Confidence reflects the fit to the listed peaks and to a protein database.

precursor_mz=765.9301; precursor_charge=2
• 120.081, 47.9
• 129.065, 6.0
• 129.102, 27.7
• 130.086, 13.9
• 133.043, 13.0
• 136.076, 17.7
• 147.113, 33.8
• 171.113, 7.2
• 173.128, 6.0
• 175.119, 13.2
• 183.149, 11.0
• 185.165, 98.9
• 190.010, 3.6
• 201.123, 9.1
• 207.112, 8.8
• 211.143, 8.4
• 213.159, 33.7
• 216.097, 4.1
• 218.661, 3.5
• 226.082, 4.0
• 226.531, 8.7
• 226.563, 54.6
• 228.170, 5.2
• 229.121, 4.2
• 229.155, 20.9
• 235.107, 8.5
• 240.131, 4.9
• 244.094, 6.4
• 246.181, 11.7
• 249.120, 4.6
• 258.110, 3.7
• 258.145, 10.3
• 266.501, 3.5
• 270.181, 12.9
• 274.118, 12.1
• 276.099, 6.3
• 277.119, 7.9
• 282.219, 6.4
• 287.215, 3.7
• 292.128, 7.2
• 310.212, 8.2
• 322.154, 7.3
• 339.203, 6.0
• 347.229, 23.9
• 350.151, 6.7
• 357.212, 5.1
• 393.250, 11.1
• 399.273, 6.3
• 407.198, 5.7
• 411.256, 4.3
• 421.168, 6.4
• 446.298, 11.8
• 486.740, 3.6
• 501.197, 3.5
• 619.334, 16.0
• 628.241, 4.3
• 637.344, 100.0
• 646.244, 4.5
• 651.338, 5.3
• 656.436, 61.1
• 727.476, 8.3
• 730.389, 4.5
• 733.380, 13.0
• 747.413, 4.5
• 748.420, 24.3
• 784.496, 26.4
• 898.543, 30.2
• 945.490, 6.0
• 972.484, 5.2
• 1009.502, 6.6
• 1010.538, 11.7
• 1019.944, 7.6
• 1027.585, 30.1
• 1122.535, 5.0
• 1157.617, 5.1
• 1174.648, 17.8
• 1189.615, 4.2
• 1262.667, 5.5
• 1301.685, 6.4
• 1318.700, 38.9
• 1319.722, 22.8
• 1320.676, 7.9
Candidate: VIGSFENGAPLVTVK
Probability correct: 99%
Runners-up: none close
Molecular formula: C70H115N17O21 | Bond coverage: 13 of 14 | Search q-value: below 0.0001 | Taxon: Fervidobacterium pennivorans | Observed mass: 1529.846 Da | Order not shown by the fragments: V1-I2
Explained peaks:
| m/z | ion |
|---|---|
| 147.11 | y1 |
| 246.18 | y2 |
| 347.23 | y3 |
| 446.30 | y4 |
| 656.44 | y6 |
| 727.48 | y7 |
| 784.50 | y8 |
| 898.54 | y9 |
| 1027.59 | y10 |
| 1174.65 | y11 |
| 1318.70 | y13 |
| 213.16 | b2 |
| 270.18 | b3 |
| 357.21 | b4 |
| 972.48 | b10 |
| 129.10 | y1-H2O |
| 130.09 | y1-NH3 |
| 228.17 | y2-H2O |
| 229.16 | y2-NH3 |
| 1010.54 | y10-NH3 |
| 1157.62 | y11-NH3 |
| 1301.69 | y13-NH3 |
| 651.34 | y13-NH3(2+) |
| 339.20 | b4-H2O |
| 185.17 | a2 |
| 129.07 | internal GA |
| 171.11 | internal IG |
| 173.13 | internal VT-CO |
| 183.15 | internal PL-CO |
| 201.12 | internal VT |
| 207.11 | internal SF-CO |
| 211.14 | internal PL |
| 216.10 | internal EN-CO |
| 226.08 | internal EN-H2O |
| 235.11 | internal SF |
| 244.09 | internal EN |
| 258.15 | internal IGS |
| 274.12 | internal GSF-H2O |
| 277.12 | internal FE |
| 292.13 | internal GSF |
| 310.21 | internal PLV |
| 120.08 | F immonium |

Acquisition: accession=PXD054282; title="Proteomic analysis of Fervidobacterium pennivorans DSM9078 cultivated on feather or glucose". Species: Fervidobacterium pennivorans DSM 9078. Experimental condition: strain: DSM 9078; genome: CP003260. Peptides were produced with trypsin as the protease. The mass spectrometer used for acquisition was Orbitrap Exploris 480.